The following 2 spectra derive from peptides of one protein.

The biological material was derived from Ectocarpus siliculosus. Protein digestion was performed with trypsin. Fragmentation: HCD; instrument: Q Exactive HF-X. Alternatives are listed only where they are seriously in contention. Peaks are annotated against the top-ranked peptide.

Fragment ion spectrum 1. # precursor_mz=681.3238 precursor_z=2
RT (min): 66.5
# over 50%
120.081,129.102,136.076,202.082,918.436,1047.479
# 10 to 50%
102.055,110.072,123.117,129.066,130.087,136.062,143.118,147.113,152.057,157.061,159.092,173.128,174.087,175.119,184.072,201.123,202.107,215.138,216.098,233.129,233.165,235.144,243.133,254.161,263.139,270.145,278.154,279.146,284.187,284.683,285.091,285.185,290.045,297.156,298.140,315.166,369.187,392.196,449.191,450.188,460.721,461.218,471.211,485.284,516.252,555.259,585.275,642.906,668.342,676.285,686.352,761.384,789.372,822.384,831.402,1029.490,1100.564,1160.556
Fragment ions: 147.11 = y1+ +K, 278.15 = y2+ +M, 392.20 = y3+ +N, 555.26 = y4+ +Y, 668.34 = y5+ +L, 831.40 = y6+ +Y, 918.44 = y7+ +S, 1047.48 = y8+ +E, 1160.56 = y9+ +L, 202.08 = b2+ +NS, 315.17 = b3+ +L, 129.10 = y1-H2O+, 130.09 = y1-NH3+, 184.07 = b2-H2O+, 297.16 = b3-H2O+, 298.14 = b3-NH3+, 789.37 = b7-H2O+, 174.09 = a2+, 173.13 = SL-CO internal, 201.12 = SL internal, 215.14 = LE-CO internal, 243.13 = LE internal, 102.06 = Imm-E, 136.08 = Imm-Y
Rank 1: NSLESYLYNMK - almost certain, 99%

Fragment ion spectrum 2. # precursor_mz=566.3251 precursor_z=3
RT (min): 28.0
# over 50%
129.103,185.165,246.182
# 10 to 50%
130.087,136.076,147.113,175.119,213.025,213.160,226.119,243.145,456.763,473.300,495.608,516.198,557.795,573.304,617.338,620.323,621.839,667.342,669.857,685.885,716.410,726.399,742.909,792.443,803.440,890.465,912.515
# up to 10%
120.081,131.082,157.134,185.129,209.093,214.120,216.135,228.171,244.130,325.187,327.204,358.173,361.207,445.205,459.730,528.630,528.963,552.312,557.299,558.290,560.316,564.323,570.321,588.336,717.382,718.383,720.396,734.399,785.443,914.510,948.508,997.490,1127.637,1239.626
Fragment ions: 147.11 = y1+ +K, 246.18 = y2+ +V, 361.21 = y3+ +D, 588.34 = y5+ +QV, 912.52 = y8+ +PQV, 456.76 = y8++, 1127.64 = y10+ +SK, 564.32 = y10++, 621.84 = y11++ +D, 685.89 = y12++ +K, 742.91 = y13++ +N, 495.61 = y13+++, 792.44 = y14++ +V, 528.63 = y14+++, 213.16 = b2+ +IV, 327.20 = b3+ +N, 570.32 = b5+ +KD, 785.44 = b7+ +SK, 726.40 = b13++, 129.10 = y1-H2O+, 130.09 = y1-NH3+, 228.17 = y2-H2O+, 734.40 = y13-NH3++, 552.31 = b5-H2O+, 717.38 = b13-H2O++, 185.17 = a2+, 560.32 = parent-H2O+++, 214.12 = VN internal, 216.14 = SK internal, 226.12 = PQ internal, 243.15 = NK internal, 244.13 = KD internal, 325.19 = PQV internal, 358.17 = NKD internal, 445.21 = NKDS internal, 667.34 = PQVQVD internal, 528.96 = y14+++ 13C
Rank 1: IVNKDSKPQVQVDVK - almost certain, 99%

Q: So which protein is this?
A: Molecular chaperones GRP78/BiP/KAR2, HSP70 superfamily (HSP, D7FQC8).

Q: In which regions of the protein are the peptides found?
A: IVNKDSKPQVQVDVK (121-135), NSLESYLYNMK (565-575).

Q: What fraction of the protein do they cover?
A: They account for 26 of the protein's 657 residues (4%).